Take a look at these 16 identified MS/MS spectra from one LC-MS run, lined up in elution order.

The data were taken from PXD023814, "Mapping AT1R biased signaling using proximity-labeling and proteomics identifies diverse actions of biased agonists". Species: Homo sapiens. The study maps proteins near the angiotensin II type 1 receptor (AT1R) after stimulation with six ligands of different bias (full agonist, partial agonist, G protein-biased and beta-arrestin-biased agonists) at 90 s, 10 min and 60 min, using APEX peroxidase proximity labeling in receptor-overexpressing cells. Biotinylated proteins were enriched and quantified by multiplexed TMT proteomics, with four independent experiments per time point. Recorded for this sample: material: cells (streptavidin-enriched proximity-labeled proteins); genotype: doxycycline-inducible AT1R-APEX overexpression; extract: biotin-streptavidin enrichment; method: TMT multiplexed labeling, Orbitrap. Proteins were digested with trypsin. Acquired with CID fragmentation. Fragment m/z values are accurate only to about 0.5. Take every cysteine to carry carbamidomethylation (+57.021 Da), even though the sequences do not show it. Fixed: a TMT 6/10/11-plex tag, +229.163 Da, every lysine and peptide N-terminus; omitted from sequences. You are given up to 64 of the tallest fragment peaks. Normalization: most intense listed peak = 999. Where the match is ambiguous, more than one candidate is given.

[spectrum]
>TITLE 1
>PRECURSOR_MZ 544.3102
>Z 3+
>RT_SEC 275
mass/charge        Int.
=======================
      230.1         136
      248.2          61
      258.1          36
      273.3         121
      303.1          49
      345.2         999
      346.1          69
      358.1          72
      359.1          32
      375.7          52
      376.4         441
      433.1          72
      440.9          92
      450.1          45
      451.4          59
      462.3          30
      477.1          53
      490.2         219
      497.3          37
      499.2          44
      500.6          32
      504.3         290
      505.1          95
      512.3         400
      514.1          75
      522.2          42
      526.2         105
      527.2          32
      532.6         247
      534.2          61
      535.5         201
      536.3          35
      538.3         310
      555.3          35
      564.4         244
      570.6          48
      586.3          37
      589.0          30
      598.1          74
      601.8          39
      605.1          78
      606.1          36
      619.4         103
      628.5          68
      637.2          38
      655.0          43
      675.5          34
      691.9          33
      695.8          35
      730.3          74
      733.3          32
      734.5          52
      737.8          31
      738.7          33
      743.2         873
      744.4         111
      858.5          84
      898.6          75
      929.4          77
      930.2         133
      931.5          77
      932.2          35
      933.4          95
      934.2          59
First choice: APVNGTEQTQK
Conf.: very likely
Matched peaks:
376.4,y1
538.3,precursor-H2O+++
504.3,y2
564.4,b9++
273.3,a1
619.4,b10-H2O++
505.1,y2 M+1
440.9,b7-H2O++
898.6,b7
497.3,b3
733.3,y4

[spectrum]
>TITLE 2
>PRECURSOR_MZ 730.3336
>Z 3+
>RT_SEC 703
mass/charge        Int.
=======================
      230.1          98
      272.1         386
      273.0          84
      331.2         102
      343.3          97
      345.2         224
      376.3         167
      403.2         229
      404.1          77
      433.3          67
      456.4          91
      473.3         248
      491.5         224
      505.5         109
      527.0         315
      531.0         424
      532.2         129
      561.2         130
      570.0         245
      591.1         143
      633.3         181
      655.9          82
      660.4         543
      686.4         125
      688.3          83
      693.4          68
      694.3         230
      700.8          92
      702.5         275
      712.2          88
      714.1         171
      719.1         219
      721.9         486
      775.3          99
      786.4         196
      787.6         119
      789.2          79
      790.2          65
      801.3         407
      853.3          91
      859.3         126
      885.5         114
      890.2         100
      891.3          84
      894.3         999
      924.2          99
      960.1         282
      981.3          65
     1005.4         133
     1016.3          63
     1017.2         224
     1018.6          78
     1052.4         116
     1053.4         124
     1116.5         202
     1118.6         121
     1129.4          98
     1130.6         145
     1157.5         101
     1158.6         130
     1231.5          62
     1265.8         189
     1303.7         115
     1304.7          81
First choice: TPYFDAGASCTEQEMPR
Conf.: near certain
Matched peaks:
894.3,b14++
660.4,y5
272.1,y2
527.0,b8++
403.2,y3
633.3,y11++
591.1,b3
1052.4,b8
331.2,b1
890.2,y7
700.8,b11++
853.3,b5
789.2,y6
404.1,y3 M+1
981.3,b7

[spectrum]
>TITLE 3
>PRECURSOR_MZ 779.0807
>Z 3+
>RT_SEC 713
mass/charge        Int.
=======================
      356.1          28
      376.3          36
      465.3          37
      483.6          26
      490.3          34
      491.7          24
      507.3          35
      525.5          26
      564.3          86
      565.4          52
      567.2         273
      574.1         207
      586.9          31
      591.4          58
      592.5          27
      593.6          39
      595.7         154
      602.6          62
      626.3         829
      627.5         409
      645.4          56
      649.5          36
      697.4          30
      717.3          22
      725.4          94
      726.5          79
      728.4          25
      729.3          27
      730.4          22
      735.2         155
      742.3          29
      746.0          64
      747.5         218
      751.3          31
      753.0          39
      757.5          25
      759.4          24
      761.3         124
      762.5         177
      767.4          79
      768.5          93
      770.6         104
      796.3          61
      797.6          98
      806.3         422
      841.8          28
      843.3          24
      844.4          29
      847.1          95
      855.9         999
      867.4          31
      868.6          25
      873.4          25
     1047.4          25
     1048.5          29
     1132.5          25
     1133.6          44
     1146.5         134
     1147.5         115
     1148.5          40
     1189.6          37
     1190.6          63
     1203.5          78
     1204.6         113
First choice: AASGGSGSENVGPPAAAVPGPLSR
Conf.: very likely
Matched peaks:
855.9,b18++
626.3,y6
806.3,b17++
627.5,y6 M+1
567.2,y12++
735.2,b15++
595.7,y13++
1146.5,b11
761.3,b16-H2O++
1147.5,b11 M+1
770.6,b16++
725.4,y7
1203.5,b12
796.3,y8
1189.6,y13
867.4,y9
1047.4,b10
1132.5,y12
717.3,b7

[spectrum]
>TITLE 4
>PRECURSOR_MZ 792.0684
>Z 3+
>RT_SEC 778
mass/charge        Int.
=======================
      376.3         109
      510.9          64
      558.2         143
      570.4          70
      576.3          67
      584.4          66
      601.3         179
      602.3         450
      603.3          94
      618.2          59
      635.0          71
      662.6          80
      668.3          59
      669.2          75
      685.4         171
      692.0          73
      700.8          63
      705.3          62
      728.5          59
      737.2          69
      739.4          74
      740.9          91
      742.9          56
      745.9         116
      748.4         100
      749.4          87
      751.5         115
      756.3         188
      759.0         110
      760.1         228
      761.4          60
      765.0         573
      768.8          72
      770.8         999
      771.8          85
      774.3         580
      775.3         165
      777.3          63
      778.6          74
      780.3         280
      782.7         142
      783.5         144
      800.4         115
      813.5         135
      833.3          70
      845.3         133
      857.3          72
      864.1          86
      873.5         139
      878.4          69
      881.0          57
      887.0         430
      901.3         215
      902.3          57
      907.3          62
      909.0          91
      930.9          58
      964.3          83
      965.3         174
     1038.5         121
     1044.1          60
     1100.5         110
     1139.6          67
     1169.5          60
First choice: VNDTDVTNM[Oxidation]THTDAVNLLR
Conf.: near certain
Matched peaks:
774.3,b5
901.3,y8
756.3,b5-H2O
685.4,y6
775.3,b5 M+1
783.5,y7-NH3
558.2,b3
845.3,b13++
1038.5,y9
800.4,y7
751.5,y13++
1100.5,b18++
909.0,y16++
570.4,y10++
737.2,b11++
1139.6,y10
700.8,y12++
1044.1,b17++
618.2,b9++
668.3,y6-NH3
881.0,b14++
902.3,y8 M+1

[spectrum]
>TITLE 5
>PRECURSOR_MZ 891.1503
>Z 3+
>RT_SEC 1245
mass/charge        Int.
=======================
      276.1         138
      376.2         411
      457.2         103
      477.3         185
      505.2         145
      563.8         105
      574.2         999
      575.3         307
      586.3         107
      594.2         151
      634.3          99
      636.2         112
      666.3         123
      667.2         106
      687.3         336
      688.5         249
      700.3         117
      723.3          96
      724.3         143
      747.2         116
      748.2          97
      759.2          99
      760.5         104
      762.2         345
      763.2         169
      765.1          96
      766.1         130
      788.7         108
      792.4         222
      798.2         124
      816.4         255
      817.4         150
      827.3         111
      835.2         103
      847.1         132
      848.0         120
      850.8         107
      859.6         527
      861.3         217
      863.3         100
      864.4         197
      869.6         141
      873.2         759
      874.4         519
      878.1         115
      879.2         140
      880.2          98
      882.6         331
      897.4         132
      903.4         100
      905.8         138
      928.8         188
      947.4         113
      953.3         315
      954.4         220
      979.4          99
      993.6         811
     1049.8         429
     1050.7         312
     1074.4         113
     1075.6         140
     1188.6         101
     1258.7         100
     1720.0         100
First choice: EFQQPSQITESTIHEIPTK
Conf.: near certain
Matched peaks:
574.2,y3
859.6,b5 or b13++
1049.8,b16++
376.2,y1
762.2,b4
687.3,y4
953.3,y6
575.3,y3 M+1
816.4,y5
954.4,y6 M+1
928.8,b14++
477.3,y2 or y6++
763.2,b4 M+1
817.4,y5 M+1
700.3,b10-H2O++
1074.4,b7
863.3,y13++
634.3,b3

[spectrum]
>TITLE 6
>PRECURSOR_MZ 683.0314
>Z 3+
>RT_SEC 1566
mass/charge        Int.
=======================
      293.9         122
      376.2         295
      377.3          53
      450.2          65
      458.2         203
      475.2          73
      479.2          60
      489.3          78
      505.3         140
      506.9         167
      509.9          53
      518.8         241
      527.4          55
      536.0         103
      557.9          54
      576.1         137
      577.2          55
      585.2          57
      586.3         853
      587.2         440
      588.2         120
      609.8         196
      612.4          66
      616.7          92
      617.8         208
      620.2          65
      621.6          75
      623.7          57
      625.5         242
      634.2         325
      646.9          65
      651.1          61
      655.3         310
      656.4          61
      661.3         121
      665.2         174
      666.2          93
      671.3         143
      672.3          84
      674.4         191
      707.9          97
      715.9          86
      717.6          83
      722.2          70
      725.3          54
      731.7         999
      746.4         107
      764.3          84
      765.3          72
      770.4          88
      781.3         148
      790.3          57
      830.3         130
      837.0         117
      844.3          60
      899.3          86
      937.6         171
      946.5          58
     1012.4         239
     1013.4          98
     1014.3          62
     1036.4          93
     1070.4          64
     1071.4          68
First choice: YNEETFGYEVPIK
Conf.: near certain
Matched peaks:
731.7,b10++
586.3,y3
587.2,y3 M+1
376.2,y1
506.9,b6++ or b2
536.0,b7++
722.2,b10-H2O++
1070.4,b7
479.2,a2
377.3,y1 M+1

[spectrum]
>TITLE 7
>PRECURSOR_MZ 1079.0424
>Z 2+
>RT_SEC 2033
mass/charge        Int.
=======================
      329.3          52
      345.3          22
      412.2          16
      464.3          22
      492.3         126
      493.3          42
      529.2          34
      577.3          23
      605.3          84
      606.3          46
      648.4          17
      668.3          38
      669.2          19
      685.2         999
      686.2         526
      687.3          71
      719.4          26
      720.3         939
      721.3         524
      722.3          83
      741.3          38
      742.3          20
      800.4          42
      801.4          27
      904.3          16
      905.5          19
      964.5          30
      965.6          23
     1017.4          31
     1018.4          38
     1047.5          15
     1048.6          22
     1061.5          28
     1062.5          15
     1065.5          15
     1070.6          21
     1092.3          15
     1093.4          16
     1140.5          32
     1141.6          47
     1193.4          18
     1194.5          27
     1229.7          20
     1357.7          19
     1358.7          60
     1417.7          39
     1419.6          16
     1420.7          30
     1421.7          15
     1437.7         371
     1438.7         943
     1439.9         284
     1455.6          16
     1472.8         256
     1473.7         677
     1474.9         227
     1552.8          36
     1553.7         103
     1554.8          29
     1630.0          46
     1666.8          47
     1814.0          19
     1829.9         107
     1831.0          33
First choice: VYIDPFTYEDPNEAVR
Conf.: near certain
Matched peaks:
685.2,y6
720.3,b4
686.2,y6 M+1
721.3,b4 M+1
1437.7,y12
1472.8,b10
492.3,b2
605.3,b3
329.3,b1
1666.8,b12-NH3
493.3,b2 M+1
800.4,y7
668.3,y6-NH3
1552.8,y13
1420.7,y12-NH3
964.5,b6
801.4,y7 M+1
719.4,y12++
577.3,a3
965.6,b6 M+1
1048.6,b7-NH3
464.3,a2
345.3,y3
1357.7,b9
669.2,y6-NH3 M+1
1419.6,y12-H2O
1421.7,y12-NH3 M+1

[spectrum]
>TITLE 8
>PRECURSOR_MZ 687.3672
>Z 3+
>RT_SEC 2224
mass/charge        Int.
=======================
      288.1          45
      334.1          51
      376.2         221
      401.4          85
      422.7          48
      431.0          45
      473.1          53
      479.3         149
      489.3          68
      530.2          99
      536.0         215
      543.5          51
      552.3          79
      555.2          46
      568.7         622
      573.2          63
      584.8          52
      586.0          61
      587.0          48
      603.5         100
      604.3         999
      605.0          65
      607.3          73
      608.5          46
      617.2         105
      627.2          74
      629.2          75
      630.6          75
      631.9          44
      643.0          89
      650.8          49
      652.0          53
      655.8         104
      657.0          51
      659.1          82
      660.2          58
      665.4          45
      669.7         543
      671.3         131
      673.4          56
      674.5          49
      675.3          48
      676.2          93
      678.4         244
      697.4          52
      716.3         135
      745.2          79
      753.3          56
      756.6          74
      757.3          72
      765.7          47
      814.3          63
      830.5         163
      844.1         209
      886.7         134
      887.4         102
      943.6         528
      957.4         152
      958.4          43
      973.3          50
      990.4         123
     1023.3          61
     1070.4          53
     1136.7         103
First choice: TSDPDVILCNSVELIR
Conf.: very likely
Matched peaks:
943.6,b15++
536.0,b8++
844.1,b6
830.5,y7 or b13++
957.4,b7
479.3,b7++
716.3,y6 or b11++
886.7,b14++
990.4,y8
530.2,y4
745.2,b5
552.3,y9++
629.2,y5
1070.4,b8
288.1,y2
958.4,b7 M+1

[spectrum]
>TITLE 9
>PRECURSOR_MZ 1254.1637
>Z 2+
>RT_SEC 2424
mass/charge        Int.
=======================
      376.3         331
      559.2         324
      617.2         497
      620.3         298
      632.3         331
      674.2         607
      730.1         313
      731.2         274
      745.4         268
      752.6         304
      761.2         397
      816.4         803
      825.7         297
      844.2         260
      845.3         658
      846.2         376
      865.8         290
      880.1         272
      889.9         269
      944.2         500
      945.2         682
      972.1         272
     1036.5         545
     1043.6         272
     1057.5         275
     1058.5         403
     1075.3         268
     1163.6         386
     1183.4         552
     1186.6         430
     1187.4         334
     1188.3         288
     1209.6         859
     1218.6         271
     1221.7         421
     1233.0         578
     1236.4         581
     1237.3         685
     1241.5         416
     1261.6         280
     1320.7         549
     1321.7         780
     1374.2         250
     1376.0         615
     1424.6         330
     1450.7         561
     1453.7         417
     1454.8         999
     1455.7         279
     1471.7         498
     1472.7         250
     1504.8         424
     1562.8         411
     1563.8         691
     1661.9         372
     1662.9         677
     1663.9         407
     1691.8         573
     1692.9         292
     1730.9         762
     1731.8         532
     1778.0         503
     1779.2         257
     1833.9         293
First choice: DVDDGLQAAEEVGYPVMIK
Conf.: near certain
Matched peaks:
816.4,y5
674.2,b4
1691.8,b14
1036.5,y7
1471.7,b12
376.3,y1
559.2,b3
620.3,y3
1833.9,y15
1692.9,b14 M+1
1043.6,b8
880.1,y14-H2O++
844.2,b6
1472.7,b12 M+1

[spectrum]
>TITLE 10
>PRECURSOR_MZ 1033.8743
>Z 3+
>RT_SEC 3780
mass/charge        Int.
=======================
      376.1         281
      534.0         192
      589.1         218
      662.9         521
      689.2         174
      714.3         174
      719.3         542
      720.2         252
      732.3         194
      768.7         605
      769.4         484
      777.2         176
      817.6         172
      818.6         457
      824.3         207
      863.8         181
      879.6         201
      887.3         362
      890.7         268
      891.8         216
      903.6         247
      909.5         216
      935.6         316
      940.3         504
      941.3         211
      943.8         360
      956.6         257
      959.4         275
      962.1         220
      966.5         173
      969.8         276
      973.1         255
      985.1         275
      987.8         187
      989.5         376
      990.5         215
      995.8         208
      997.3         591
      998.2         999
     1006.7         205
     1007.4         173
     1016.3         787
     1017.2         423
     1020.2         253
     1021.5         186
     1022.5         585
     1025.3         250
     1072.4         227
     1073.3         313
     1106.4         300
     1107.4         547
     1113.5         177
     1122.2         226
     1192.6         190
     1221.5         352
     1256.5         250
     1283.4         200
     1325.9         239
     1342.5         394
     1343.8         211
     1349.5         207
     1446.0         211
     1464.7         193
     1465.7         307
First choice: AVIIHGFVEELVVNEDPEYQWIDR
Conf.: very likely
Matched peaks:
997.3,b16++
719.3,b11++
662.9,b10++
940.3,b15++
769.4,b12++
818.6,b13++
1221.5,y9
1106.4,y8
1256.5,b20++
589.1,y4
1349.5,b21++
879.6,y14-H2O++
1464.7,y11
534.0,b8++
1192.6,b19++

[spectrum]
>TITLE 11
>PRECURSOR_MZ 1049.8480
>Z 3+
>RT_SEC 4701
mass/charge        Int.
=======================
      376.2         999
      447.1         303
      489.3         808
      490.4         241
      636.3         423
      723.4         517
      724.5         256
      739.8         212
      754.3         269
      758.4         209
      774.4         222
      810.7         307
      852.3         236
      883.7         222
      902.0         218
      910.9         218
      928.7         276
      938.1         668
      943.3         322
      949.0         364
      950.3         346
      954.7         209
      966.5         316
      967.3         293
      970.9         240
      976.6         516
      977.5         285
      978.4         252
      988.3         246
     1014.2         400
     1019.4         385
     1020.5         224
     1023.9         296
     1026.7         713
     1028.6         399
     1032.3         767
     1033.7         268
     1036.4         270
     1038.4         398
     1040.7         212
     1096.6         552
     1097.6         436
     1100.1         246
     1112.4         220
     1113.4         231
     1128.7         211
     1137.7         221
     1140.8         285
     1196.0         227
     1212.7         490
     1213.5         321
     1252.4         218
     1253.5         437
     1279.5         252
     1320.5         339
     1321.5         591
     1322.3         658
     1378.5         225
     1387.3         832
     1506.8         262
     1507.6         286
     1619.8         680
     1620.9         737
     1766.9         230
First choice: ADNLNGEDFDWLFEGVEDESFLK
Conf.: near certain
Matched peaks:
376.2,y1
489.3,y2
1620.9,b12 M+1
1026.7,b16++
1619.8,b12
1096.6,y7
723.4,y4
1212.7,b19++
1253.5,y19++
1097.6,y7 M+1
636.3,y3
1320.5,b10
943.3,b7
810.7,b12++
1036.4,y15-H2O++
754.3,b11++
724.5,y4 M+1
490.4,y2 M+1
852.3,y5
1766.9,b13
1196.0,y18++
883.7,b13++
1252.4,y9

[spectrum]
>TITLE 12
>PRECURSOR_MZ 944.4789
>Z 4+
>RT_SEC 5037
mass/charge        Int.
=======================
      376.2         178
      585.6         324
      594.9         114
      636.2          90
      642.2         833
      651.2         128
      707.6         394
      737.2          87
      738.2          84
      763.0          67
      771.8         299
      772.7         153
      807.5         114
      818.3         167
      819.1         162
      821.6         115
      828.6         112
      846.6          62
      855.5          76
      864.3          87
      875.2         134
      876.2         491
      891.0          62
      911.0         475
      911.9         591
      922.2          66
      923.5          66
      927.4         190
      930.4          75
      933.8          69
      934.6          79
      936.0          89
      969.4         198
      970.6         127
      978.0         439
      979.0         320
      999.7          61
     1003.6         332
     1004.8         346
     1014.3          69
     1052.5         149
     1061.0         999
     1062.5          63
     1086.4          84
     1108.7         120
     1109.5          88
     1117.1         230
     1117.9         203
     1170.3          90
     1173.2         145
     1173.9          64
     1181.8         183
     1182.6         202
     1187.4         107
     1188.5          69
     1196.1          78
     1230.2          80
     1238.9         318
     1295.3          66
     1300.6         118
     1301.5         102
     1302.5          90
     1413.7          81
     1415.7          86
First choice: ATYATSDFTLLELNNAANPAFNLFWAGWDRR
Conf.: very likely
Matched peaks:
911.0,y15++
978.0,b16++
707.6,y18+++ or b11++
1004.8,b17-H2O++
1003.6,y17++
1117.1,y19++
1181.8,y20++
1300.6,b10
828.6,b13++
1187.4,b9
1301.5,b10 M+1
636.2,b4
1415.7,b24++
1086.4,b8
1413.7,b11
1188.5,b9 M+1

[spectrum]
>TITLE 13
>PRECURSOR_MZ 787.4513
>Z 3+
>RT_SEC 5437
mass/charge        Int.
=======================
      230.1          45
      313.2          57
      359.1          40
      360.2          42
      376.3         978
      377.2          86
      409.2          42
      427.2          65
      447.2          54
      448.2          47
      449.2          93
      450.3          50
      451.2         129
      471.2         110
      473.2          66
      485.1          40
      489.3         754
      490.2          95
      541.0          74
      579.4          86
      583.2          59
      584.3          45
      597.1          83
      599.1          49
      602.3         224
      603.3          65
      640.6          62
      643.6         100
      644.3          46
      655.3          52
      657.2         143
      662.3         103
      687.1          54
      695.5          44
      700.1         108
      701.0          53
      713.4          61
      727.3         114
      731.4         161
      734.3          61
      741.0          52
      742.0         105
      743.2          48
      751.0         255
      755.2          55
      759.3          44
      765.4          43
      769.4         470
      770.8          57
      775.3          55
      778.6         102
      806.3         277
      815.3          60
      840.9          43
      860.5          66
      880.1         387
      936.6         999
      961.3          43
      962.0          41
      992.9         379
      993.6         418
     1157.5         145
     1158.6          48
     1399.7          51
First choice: VVDELCLVELTEEILK
Conf.: very likely
Matched peaks:
936.6,b14++
376.3,y1
489.3,y2
880.1,b13++
992.9,b15++
806.3,b12-H2O++
751.0,b11++
602.3,y3
731.4,y4
1157.5,b8
471.2,y2-H2O
700.1,b10++ or y10-NH3++
742.0,b11-H2O++
643.6,b9++ or y9-NH3++
490.2,y2 M+1
377.2,y1 M+1
579.4,b8++
860.5,y5
603.3,y3 M+1
713.4,y4-H2O
815.3,b12++
1399.7,b10
1158.6,b8 M+1
359.1,y1-NH3

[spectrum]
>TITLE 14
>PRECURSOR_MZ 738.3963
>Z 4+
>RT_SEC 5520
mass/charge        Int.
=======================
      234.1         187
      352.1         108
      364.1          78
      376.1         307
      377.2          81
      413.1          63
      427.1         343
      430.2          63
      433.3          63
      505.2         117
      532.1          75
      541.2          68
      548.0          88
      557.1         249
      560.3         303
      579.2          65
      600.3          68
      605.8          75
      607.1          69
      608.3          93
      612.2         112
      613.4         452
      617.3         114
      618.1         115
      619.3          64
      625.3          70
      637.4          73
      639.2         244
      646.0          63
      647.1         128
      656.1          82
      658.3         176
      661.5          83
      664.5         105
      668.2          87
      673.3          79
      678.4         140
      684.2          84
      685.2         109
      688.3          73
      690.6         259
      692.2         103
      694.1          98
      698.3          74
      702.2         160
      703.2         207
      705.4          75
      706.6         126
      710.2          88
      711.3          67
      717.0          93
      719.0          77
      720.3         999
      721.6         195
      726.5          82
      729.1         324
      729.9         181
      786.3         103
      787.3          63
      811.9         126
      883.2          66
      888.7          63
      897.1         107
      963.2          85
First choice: TATFTIVTEDAGEGGLDLAIEGPSK
Conf.: very likely
Matched peaks:
376.1,y1
560.3,y3
811.9,b14++
617.3,y4
897.1,b16++
786.3,y14++
377.2,y1 M+1
719.0,b12++
600.3,y4-NH3
430.2,y6++

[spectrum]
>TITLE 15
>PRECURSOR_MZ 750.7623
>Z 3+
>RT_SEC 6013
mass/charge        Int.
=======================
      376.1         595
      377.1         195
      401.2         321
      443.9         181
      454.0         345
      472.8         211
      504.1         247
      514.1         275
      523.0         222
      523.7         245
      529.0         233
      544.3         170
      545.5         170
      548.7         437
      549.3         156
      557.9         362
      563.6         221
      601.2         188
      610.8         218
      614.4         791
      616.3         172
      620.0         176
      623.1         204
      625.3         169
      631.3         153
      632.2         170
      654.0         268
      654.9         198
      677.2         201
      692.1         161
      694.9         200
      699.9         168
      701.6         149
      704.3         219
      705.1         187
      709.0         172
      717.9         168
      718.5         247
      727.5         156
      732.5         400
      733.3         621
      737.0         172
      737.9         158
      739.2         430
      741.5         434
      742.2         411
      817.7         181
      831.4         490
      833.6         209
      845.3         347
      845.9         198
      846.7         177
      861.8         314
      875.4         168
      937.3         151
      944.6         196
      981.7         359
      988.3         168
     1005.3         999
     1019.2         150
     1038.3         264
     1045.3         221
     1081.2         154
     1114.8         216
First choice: VLYLLLTSICDNSQLLR
Conf.: near certain
Matched peaks:
1005.3,y8
614.4,b9-H2O++
831.4,b5
557.9,b8-H2O++
981.7,b15++
845.3,y7
401.2,y3
861.8,b13++
654.0,y11++
944.6,b6
616.3,y5

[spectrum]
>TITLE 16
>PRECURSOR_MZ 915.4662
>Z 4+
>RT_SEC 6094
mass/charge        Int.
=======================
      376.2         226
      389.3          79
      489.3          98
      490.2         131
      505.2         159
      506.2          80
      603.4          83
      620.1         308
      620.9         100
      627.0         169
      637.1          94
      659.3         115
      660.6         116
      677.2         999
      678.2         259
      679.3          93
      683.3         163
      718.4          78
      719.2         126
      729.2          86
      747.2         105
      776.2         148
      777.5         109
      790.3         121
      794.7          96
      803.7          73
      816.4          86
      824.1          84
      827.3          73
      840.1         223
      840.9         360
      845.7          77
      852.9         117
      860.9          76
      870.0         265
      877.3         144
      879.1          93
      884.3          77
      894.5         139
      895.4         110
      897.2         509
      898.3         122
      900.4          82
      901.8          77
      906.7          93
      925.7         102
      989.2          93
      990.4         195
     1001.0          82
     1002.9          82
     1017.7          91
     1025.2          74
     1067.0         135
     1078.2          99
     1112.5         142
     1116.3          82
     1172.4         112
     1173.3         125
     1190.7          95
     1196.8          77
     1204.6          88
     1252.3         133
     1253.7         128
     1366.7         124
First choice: EGDSEFMNIIANEIGSEETLLFLTVGDEK
Conf.: very likely
Matched peaks:
677.2,y4
897.2,b14++
620.1,y3
678.2,y4 M+1
376.2,y1
990.4,y7 or y16++
505.2,y2
776.2,y5
877.3,y6
894.5,b6
1252.3,b9
747.2,b5
729.2,b5-H2O
1025.2,b7